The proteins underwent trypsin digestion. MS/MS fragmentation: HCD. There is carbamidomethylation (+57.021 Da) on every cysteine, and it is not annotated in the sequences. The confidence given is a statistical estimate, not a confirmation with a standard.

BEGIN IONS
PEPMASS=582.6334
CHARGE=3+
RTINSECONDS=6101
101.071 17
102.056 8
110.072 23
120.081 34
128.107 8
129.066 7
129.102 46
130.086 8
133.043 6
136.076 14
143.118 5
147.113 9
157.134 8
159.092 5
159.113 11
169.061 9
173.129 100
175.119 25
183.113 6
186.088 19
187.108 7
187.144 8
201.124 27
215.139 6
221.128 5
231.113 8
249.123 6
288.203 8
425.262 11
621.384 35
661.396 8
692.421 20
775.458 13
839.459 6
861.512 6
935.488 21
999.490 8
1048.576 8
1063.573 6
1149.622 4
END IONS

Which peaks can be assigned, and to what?
101.071 → immonium Q
110.072 → immonium H
120.081 → immonium F
133.043 → immonium C(cam)
173.129 → a2+
175.119 → y1+
183.113 → b2-H2O+
186.088 → internal-GQ
187.144 → internal-TL-CO
201.124 → b2+
215.139 → internal-TL
221.128 → internal-FT-CO
231.113 → internal-FT-H2O
249.123 → internal-FT
288.203 → y2+
425.262 → y3+
621.384 → y5+
692.421 → y6+
775.458 → y7-CH4SO+
839.459 → y7+
935.488 → y8-CH4SO+
999.490 → y8+
1048.576 → y9-CH4SO+
1149.622 → y10-CH4SO+

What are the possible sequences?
{"TVGQFTLCM[+15.9949]APVHLR": "99%"}

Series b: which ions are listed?
b2.

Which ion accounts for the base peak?
m/z 173.129 is due to a2+, that is, the first 2 residues (TV), charge 1+, minus CO.

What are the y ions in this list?
y1, y2, y3, y5, y6, y7 and y8.

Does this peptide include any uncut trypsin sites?
Zero missed sites.